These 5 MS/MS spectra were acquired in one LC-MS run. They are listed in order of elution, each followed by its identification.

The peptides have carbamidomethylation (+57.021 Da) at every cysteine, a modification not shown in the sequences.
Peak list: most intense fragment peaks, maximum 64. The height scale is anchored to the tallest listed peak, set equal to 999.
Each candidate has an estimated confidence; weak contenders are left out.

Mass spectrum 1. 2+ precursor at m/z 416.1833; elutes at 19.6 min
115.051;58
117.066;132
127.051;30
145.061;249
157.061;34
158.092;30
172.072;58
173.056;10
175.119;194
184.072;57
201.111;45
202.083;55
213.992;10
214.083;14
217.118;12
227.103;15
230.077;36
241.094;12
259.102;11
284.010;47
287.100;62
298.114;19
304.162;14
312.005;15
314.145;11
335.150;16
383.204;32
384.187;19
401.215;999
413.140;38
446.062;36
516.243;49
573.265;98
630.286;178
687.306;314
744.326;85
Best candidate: SGGGGDPER
Chance of being right: 99%
Annotated peaks: y3 401.22, y7 687.31, b2 145.06, y1 175.12, y6 630.29, a2 117.07, y5 573.27, y8 744.33, int. GGGD 287.10, int. GG 115.05, int. GGG 172.07, b3-H2O 184.07, b3 202.08, y4 516.24, b6-H2O 413.14, int. GGD 230.08, y3-H2O 383.20, b2-H2O 127.05, y1-NH3 158.09, y3-NH3 384.19, b5-H2O 298.11, y7-H2O 2+ 335.15, int. PE 227.10, y2 304.16, b4-H2O 241.09, b4 259.10, int. GD 173.06

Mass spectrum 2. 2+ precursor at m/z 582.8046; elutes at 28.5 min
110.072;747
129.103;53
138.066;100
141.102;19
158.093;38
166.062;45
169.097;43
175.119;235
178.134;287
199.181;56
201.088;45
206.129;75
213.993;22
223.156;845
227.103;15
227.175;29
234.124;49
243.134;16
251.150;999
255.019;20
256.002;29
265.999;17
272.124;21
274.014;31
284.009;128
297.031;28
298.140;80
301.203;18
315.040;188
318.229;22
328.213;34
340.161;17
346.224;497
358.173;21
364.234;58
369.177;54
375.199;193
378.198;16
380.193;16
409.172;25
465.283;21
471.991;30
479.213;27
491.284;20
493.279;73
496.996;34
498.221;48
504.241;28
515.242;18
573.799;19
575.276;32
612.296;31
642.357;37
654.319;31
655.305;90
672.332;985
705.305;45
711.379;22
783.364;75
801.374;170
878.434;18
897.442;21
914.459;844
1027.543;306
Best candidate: HLLEPAEAER
Chance of being right: 99%
Annotated peaks: b2 251.15, y6 672.33, a2 223.16, y8 914.46, Imm-H 110.07, b3-H2O 346.22, y9 1027.54, y1 175.12, y3 375.20, y7 801.37, y6-NH3 655.31, int. EPA 298.14, y7-H2O 783.36, b4 493.28, b3 364.23, int. LL-CO 199.18, int. PAEA 369.18, int. PAEAE 498.22, int. AE 201.09, int. PA 169.10, y1-NH3 158.09, y5 575.28, y6-H2O 654.32, int. LL 227.18, y4 504.24, int. AEA 272.12, a4 465.28, y3-NH3 358.17, precursor-H2O 2+ 573.80, int. PA-CO 141.10, int. LE 243.13, int. EP 227.10

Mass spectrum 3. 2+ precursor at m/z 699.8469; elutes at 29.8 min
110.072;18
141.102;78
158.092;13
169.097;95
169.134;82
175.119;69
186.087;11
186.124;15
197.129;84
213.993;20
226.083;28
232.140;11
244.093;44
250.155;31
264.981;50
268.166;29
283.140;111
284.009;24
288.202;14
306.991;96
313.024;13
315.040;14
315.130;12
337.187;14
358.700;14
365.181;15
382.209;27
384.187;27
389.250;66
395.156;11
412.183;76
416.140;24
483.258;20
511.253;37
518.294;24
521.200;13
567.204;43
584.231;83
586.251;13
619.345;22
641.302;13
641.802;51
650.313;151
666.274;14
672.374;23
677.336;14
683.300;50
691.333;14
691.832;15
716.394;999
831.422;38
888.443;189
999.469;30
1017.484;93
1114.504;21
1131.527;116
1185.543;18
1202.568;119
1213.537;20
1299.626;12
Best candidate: VPANEGDPTETLR
Chance of being right: 99%
Annotated peaks: y6 716.39, y8 888.44, y12 2+ 650.31, y11 1202.57, y10 1131.53, int. PAN 283.14, int. PA 169.10, y9 1017.48, b2 197.13, int. PANEGD 584.23, a2 169.13, int. PA-CO 141.10, int. PANE 412.18, y1 175.12, y3 389.25, y12-NH3 2+ 641.80, b7 683.30, int. NE 244.09, y7 831.42, b5 511.25, b3-H2O 250.16, y9-H2O 999.47, b3 268.17, int. NE-H2O 226.08, b4 382.21, int. NEGD 416.14, y4 518.29, y5 619.35, y10-NH3 1114.50, a5 483.26, y11-NH3 1185.54, precursor-NH3 2+ isotope 691.83, b4-NH3 365.18, b7-NH3 666.27, y6 2+ 358.70, y2 288.20, precursor-NH3 2+ 691.33, y1-NH3 158.09, y12-H2O 2+ 641.30, int. ANE 315.13, y12 1299.63, int. AN 186.09

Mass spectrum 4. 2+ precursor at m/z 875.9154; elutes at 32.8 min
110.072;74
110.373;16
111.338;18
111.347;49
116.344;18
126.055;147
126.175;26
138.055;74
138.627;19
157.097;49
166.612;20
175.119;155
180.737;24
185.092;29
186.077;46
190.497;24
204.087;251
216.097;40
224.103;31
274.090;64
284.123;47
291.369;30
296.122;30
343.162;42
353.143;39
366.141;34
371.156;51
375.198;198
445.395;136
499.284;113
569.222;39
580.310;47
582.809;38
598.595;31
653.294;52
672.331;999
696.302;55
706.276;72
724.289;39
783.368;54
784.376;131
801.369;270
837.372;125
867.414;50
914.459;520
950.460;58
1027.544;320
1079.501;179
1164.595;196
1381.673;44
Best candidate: SPGESEHLLEPAEAER
Chance of being right: 99%
Annotated peaks: y6 672.33, y8 914.46, y9 1027.54, y7 801.37, y3 375.20, y10 1164.60, b10 1079.50, y1 175.12, b8 837.37, Imm-H 110.07, b7-H2O 706.28, b9 950.46, y7-H2O 783.37, b4 371.16, a2 157.10, int. PGE 284.12, a4 343.16, b7 724.29, b6-H2O 569.22, b4-H2O 353.14, y10 2+ 582.81, b3-H2O 224.10, b2 185.09

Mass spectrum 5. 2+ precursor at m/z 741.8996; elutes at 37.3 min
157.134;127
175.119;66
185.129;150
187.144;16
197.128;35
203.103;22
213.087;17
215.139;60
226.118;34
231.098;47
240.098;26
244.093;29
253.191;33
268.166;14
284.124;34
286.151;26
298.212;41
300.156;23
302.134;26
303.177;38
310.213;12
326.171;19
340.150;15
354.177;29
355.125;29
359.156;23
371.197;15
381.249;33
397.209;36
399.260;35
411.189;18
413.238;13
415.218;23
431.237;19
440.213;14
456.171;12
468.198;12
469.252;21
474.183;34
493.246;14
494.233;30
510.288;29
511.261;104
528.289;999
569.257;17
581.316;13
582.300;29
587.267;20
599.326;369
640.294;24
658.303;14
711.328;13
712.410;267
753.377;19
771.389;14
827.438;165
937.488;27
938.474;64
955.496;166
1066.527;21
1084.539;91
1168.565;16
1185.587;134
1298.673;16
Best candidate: ALITQ[Deamidated]QDLAPQQR
Chance of being right: 99%
Annotated peaks: y4 528.29, y5 599.33, y6 712.41, y7 827.44, b2 185.13, y10 1185.59, a2 157.13, y4-NH3 511.26, y9 1084.54, y1 175.12, int. IT 215.14, int. TQ[Deamidated] 231.10, b3 298.21, y2 303.18, int. DLAP 397.21, int. IT-H2O 197.13, b4 399.26, int. PQ 226.12, int. TQ[Deamidated]QD 474.18, b4-H2O 381.25, int. QD 244.09, b5-H2O 510.29, y5-NH3 582.30, int. PQQ 354.18, y2-NH3 286.15, int. DLA 300.16, int. TQ[Deamidated]Q 359.16, int. TQ[Deamidated]-CO 203.10, y9-H2O 1066.53, b7-H2O 753.38, y3 431.24, int. TQ[Deamidated]-H2O 213.09, y10-NH3 1168.57, int. IT-CO 187.14, y11 1298.67, b7 771.39

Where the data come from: Organism(s): Homo sapiens. Acquired with HCD fragmentation.